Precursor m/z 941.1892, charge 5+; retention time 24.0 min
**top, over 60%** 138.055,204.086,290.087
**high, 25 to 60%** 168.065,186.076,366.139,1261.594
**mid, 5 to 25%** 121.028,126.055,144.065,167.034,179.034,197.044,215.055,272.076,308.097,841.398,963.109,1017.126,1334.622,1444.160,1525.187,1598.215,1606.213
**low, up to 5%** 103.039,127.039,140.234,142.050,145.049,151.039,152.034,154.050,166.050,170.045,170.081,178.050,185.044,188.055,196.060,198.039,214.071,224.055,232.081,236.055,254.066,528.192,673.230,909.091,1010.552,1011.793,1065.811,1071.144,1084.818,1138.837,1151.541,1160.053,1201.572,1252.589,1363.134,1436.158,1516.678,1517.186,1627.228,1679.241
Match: unidentified
Observed mass: 4700.910 Da

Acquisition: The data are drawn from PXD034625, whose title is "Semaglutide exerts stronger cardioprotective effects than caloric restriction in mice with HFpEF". Organism of origin: Mus musculus. Conditions of this sample: material: blood plasma. The digest was prepared with trypsin. Tandem mass spectra were obtained by HCD.